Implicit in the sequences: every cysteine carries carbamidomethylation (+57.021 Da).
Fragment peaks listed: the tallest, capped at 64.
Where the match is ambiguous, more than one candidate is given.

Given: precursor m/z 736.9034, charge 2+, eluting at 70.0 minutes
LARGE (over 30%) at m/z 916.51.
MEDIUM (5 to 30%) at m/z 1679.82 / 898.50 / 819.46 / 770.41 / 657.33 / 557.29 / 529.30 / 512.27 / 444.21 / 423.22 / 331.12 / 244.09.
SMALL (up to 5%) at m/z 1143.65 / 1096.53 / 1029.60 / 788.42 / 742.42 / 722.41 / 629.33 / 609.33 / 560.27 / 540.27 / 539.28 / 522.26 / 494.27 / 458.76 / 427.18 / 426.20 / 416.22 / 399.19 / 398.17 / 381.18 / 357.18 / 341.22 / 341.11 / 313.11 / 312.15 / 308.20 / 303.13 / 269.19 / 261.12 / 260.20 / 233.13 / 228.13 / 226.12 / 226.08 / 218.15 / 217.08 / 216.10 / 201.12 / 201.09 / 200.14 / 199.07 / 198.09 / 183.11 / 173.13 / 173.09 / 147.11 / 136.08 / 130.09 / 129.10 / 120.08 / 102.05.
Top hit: LSENLPPLDAYLK
Confidence in the match: 0.99
Formula: C68H109N15O21; Calculated mass: 1471.7922 Da; Explained intensity: 76%; Taxon: Sordaria macrospora; Precursor neutral mass: 1471.792 Da
Peak assignments: immonium E = 102.05; y1-18 = 129.10; y1-17 = 130.09; immonium Y = 136.08; y1 = 147.11; a2 = 173.13; b2-18 = 183.11; internal SE-18 = 199.07; internal NL-28 = 200.14; b2 = 201.12; internal EN-28 = 216.10; internal SE = 217.08; internal EN-18 = 226.08; internal NL = 228.13; internal EN = 244.09; y2 = 260.20; internal LPP = 308.20; b3-18 = 312.15; internal SEN-18 = 313.11; internal SEN = 331.12; internal ENL = 357.18; b4-18 = 426.20; b4-17 = 427.18; b4 = 444.21; y8^2+ = 458.76; a5 = 529.30; b5-18 = 539.28; b5-17 = 540.27; b5 = 557.29; internal PLDAY = 560.27; y5 = 609.33; internal PPLDAY = 657.33; y6 = 722.41; y7 = 819.46; y8-18 = 898.50; y8 = 916.51; y9 = 1029.60; y10 = 1143.65

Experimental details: The sample derives from Sordaria macrospora. Sample conditions: strain: R19027 (wild type); genotype: wild type; genome: PRJNA391581; material: mycelium; time: 7 days; medium: BMM liquid medium; method: trypsin digestion, pH 8. Proteins were cut into peptides with trypsin.